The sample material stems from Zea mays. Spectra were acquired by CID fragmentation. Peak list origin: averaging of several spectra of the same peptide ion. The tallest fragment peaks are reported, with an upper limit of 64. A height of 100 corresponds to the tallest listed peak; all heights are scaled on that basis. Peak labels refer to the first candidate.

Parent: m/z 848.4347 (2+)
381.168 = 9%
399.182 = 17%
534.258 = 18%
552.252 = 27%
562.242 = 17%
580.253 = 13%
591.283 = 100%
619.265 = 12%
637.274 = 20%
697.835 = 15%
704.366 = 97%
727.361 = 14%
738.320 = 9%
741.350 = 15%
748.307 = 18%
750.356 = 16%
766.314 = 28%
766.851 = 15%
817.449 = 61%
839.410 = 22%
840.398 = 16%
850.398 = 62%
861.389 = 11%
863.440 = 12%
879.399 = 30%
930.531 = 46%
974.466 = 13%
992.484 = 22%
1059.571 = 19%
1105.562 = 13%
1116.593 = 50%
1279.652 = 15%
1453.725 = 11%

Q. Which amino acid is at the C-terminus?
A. Residue: lysine (K).

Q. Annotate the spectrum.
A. 534.258 [y4] | 591.283 [y5] | 704.366 [y6] | 817.449 [y7] | 930.531 [y8] | 1059.571 [y9] | 1116.593 [y10] | 1279.652 [y11] | 1453.725 [y13] | 727.361 [y13^2] | 580.253 [b5] | 637.274 [b6] | 766.314 [b7] | 879.399 [b8] | 992.484 [b9] | 1105.562 [b10] | 399.182 [b4-H2O] | 562.242 [b5-H2O] | 619.265 [b6-H2O] | 748.307 [b7-H2O] | 861.389 [b8-H2O] | 974.466 [b9-H2O] | 552.252 [a5] | 738.320 [a7] | 839.410 [precursor-H2O^2]

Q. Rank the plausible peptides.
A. LESSYGELIIGC(+57.02)NLK
Chance of being right: 0.99

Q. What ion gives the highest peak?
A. m/z 591.283 is due to y5, that is, the last 5 residues (GCNLK), charge 1+.

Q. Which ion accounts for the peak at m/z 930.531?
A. For m/z 930.531, the assignment is y8: the last 8 residues (LIIGCNLK), charge 1+.

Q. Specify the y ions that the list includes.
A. y4, y5, y6, y7, y8, y9, y10, y11 and y13.

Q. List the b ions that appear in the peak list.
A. b5, b6, b7, b8, b9 and b10.